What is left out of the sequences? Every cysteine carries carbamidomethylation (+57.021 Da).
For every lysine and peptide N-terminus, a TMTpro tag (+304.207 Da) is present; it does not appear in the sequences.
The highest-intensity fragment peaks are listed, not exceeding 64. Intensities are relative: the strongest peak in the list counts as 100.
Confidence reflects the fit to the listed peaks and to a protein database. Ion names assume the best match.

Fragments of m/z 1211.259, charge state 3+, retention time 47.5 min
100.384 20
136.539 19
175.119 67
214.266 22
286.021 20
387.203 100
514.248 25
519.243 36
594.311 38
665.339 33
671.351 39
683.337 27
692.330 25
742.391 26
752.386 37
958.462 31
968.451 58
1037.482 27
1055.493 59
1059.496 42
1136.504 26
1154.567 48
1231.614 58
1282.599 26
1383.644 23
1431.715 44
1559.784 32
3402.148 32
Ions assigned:
y1	175.12
y3	387.20
b3	594.31
b4	665.34
y6	671.35
y7	742.39
b5	752.39
y9	958.46
b7	968.45
b8-H2O	1037.48
b8	1055.49
y10	1059.50
b9	1154.57
y12	1231.61
b10	1282.60
b11	1383.64
y14	1431.72
y15	1559.78
ID: SSDASSESVQTVSQM[Oxidation]EVQSLTATSEAANVPDR (prob. 0.90)
Mods: oxidation on M15 | Calculated mass: 3630.7127 Da | Matched intensity: 76% | Source protein: Oxidation resistance protein 1 (Oxr1, Q4KMM3) | Location: 362-393 | Precursor neutral mass: 3630.755 Da

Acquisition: Sample origin: Mus musculus. Sample details: material: medial prefrontal cortex. Digested with trypsin. Instrument for these spectra: Orbitrap Fusion Lumos.